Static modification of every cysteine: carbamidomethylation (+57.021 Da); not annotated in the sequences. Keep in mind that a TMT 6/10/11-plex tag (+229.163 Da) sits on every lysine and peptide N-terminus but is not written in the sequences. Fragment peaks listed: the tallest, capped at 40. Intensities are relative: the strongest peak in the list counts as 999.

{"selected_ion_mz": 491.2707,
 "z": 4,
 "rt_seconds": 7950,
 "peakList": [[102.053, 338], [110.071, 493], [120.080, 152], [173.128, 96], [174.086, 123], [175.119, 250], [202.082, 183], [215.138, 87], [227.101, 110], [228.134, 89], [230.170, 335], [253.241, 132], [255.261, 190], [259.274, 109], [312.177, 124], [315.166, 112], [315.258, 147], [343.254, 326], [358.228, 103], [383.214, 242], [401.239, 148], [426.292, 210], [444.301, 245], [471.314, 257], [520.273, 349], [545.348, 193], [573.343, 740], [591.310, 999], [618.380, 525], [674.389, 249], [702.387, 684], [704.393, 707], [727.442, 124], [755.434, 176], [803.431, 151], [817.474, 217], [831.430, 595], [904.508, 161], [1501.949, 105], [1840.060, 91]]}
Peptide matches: {"LTEEELNSLIAHAHR": "99%"}
Formula: C82[13C]4H141N24[15N]O27; Precursor error: +0.2 ppm; Share of listed intensity explained: 77%; Bonds covered: 13 of 14; Protein: MICOS complex subunit MIC60 (MGAL_10B032260, A0A8B6F587); Residues: 362-376; Measured neutral mass: 1961.054 Da; Order not shown by the fragments: L6-N7
Peak identities: 175.119 y1, 312.177 y2, 383.214 y3, 520.273 y4, 591.310 y5, 704.393 y6, 817.474 y7, 904.508 y8, 343.254 b1, 444.301 b2, 573.343 b3, 702.387 b4, 831.430 b5, 426.292 b2-H2O, 315.258 a1, 545.348 a3, 674.389 a4, 803.431 a5, 174.086 NS-CO internal, 202.082 NS internal, 228.134 LN internal, 315.166 LNS internal, 102.053 imm. E, 110.071 imm. H, 230.170 cleaved tag

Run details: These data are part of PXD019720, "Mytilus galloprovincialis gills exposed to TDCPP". The sample was sourced from Mytilus galloprovincialis. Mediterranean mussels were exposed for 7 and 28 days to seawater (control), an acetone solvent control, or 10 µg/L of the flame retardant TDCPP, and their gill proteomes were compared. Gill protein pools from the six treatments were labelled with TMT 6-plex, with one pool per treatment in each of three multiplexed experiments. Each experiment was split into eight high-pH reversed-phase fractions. Experimental condition: run type: fraction series; material: gills; mixed conditions: control, solvent control (acetone) and TDCPP 10 µg/L at 7 and 28 days; extract: high pH reversed-phase peptide fraction; fraction: fraction 6. Cleaved with trypsin. Instrument = LTQ Orbitrap Elite.